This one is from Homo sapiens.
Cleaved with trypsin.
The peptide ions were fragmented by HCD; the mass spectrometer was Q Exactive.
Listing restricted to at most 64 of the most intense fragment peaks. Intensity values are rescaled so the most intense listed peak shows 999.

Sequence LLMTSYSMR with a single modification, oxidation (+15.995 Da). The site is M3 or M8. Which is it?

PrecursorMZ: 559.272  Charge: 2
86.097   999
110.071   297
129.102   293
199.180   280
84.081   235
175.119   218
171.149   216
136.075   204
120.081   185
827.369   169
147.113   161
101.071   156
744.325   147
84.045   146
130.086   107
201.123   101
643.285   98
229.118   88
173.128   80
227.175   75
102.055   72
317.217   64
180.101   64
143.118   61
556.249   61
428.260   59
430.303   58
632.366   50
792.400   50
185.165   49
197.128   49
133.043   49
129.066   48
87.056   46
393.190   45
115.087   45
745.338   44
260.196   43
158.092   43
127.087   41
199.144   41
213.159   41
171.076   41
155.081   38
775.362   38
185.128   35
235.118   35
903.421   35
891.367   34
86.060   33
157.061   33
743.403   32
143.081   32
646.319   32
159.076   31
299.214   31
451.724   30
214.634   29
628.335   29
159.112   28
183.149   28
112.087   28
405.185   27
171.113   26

Take y4 at 556.249, y5 at 643.285 and y6 at 744.325: this evidence fits M3 and not M8. The site is M3, and the peptide is written LLM(+15.99)TSYSMR.

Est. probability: 99%
Assigned peaks: 175.12 y1, 393.19 y3, 556.25 y4, 643.29 y5, 744.33 y6, 891.37 y7, 227.18 b2, 158.09 y1-NH3, 827.37 y7-CH4SO, 199.18 a2, 86.10 imm L/I, 112.09 imm R-NH3, 136.08 imm Y